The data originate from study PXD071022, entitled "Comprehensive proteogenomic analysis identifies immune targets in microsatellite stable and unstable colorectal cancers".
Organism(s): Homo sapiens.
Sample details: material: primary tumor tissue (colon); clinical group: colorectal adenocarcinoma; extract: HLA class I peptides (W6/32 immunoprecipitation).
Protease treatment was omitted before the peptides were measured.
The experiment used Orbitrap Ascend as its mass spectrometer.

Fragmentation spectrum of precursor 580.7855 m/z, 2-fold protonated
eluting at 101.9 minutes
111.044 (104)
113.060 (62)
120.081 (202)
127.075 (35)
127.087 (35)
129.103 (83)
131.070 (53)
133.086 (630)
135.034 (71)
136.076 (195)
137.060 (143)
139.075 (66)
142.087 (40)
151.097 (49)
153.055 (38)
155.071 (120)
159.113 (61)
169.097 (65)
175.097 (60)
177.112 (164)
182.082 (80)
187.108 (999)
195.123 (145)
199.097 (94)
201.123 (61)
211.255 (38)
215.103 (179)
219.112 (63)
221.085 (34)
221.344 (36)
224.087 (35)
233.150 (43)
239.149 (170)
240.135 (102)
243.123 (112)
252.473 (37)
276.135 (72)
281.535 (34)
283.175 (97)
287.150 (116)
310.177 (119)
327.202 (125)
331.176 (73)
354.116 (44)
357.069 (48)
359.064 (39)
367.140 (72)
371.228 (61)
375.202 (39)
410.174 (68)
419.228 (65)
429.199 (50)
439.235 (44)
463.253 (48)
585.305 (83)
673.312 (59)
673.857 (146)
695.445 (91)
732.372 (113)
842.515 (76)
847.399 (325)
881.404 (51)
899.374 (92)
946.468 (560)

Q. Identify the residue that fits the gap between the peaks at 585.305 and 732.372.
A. The residue matching the gap of 147.067 is phenylalanine (F), residue mass 147.068.

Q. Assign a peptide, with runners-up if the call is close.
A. DVVDFFQKY
Est. probability: 99%

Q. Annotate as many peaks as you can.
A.
120.081 imm(F)
136.076 imm(Y)
182.082 y1
187.108 a2
215.103 b2
310.177 y2
410.174 DFF internal
429.199 b4
585.305 y4
732.372 y5
847.399 y6
946.468 y7

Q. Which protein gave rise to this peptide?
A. Kynurenine 3-monooxygenase (KMO, O15229), residues 252 to 260.

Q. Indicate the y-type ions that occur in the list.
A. y1, y2, y4, y5, y6 and y7.

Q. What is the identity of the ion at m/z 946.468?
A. m/z 946.468: y7, the last 7 residues (VDFFQKY), charge 1+.

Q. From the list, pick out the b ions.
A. b2 and b4.